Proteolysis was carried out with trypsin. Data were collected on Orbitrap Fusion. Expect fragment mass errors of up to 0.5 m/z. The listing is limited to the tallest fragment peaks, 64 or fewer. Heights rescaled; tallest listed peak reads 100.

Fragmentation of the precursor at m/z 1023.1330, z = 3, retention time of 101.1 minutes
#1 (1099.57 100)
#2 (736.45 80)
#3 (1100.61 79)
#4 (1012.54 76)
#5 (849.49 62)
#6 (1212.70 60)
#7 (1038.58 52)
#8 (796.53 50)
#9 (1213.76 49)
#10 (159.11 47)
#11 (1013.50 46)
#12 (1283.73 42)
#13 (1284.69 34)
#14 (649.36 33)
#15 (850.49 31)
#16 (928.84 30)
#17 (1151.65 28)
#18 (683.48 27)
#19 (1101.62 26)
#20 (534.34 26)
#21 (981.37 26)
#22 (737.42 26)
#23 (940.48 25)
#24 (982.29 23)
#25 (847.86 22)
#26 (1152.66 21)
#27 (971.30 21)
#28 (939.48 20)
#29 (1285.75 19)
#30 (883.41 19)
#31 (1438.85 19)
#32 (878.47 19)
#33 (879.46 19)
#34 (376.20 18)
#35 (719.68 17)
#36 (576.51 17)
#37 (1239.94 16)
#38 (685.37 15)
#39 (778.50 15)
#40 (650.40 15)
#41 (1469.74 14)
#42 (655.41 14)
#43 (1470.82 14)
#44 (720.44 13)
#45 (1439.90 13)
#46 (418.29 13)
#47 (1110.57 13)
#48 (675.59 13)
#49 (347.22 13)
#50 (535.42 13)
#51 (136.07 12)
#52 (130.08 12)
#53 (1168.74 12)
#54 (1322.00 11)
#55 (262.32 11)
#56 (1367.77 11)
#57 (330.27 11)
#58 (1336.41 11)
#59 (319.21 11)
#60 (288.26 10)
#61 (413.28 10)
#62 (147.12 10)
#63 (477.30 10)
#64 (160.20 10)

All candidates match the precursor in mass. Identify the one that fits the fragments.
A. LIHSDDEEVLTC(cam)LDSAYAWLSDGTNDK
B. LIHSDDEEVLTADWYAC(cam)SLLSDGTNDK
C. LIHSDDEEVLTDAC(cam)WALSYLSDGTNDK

Choose C, LIHSDDEEVLTDAC(cam)WALSYLSDGTNDK.

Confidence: 99%
Interpreted peaks: y10 at 1099.57 | y7 at 736.45 | y10+i at 1100.61 | y9 at 1012.54 | y8 at 849.49 | y11 at 1212.70 | b9 at 1038.58 | y11+i at 1213.76 | Imm-W at 159.11 | y9+i at 1013.50 | y12 at 1283.73 | y12+i at 1284.69 | y6 at 649.36 | y8+i at 850.49 | b16^2 at 928.84 | b10 at 1151.65 | y5 at 534.34 | y7+i at 737.42 | b10+i at 1152.66 | b8 at 939.48 | b13 at 1438.85 | y3 at 376.20 | b10^2 at 576.51 | y6+i at 650.40 | y13 at 1469.74 | y13+i at 1470.82 | b13+i at 1439.90 | y5+i at 535.42 | Imm-Y at 136.07 | y1-NH3 at 130.08 | y2 at 262.32 | b12 at 1367.77 | y1 at 147.12 | y4 at 477.30